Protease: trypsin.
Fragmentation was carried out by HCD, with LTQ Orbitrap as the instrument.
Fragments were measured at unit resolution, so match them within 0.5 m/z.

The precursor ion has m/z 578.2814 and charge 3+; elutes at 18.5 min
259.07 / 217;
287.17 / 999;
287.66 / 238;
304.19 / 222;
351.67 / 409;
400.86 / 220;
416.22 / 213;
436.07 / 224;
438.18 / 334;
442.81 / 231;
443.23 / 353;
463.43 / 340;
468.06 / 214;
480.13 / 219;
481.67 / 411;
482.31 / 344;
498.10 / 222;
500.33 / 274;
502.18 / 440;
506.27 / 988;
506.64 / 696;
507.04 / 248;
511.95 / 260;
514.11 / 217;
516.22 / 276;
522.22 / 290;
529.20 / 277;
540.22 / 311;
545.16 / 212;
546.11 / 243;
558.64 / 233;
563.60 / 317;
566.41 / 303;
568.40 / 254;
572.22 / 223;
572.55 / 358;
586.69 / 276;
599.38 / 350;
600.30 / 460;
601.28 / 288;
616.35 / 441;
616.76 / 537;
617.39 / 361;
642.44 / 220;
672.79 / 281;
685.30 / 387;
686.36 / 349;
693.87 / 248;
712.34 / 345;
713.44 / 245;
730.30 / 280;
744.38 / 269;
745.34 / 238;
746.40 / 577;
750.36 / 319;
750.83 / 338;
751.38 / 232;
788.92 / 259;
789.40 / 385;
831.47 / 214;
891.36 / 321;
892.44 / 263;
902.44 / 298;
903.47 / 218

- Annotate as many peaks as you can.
  y10^2: 616.76
b4 or y8^2: 502.18
prec-18^3: 572.55
b5: 599.38
y11^3: 463.43
y7 or b8: 902.44
b6: 730.30
b9^2: 516.22
b8-18^2 or y7-18^2: 442.81
y2: 304.19
y6: 831.47
b7^2 or y6^2: 416.22

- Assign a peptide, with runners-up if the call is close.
  SEERPMTAEELRER, probability 99%

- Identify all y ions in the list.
  y2, y6, y10 and y11.

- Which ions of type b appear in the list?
  b5, b6 and b9.

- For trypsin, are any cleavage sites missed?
  1, namely after R12.